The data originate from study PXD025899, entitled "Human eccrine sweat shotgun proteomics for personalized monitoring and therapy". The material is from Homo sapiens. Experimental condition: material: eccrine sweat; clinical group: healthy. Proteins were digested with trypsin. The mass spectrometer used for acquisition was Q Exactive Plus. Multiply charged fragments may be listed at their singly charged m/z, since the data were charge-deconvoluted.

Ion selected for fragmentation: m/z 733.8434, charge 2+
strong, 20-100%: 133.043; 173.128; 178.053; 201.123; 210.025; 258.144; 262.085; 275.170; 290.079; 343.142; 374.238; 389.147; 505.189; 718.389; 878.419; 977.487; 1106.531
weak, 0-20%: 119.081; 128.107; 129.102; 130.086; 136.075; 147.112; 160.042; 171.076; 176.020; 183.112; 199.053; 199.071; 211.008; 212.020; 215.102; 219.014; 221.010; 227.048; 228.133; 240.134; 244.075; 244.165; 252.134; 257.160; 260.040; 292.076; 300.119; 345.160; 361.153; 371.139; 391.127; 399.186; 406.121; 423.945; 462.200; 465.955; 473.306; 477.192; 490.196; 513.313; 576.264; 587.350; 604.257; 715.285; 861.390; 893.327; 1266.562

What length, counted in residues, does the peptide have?
It contains 12 residues.

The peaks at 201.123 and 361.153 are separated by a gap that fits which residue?
The step is 160.030; cysteine (C) with carbamidomethylation has residue mass 160.031 and matches it.

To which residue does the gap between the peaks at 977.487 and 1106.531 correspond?
Observed 129.044, residue mass 129.043, matched to glutamate (E).

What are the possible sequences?
1) VTC[+57.0215]EVC[+57.0215]MNVVQK - confident

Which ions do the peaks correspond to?
878.419 y7; 977.487 y8; 290.079 int C[+57.0215]E; 133.043 immonium C(cam); 374.238 y3; 262.085 int TC[+57.0215]; 1106.531 y9; 173.128 a2; 343.142 b3-H2O; 505.189 int VC[+57.0215]MN; 718.389 y6; 258.144 y2-NH3; 201.123 b2; 275.170 y2; 389.147 int C[+57.0215]EV; 587.350 y5; 391.127 int TC[+57.0215]E; 1266.562 y10; 490.196 b4; 147.112 y1; 406.121 int C[+57.0215]MN; 257.160 y2-H2O; 129.102 y1-H2O; 361.153 b3; 473.306 y4; 130.086 y1-NH3; 292.076 int C[+57.0215]M; 345.160 int MNV; 228.133 int VQ; 861.390 y7-NH3; 183.112 b2-H2O; 371.139 int C[+57.0215]EV-H2O; 462.200 a4; 244.075 int TC[+57.0215]-H2O

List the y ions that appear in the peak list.
y1, y2, y3, y4, y5, y6, y7, y8, y9 and y10.

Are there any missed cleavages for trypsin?
It has none.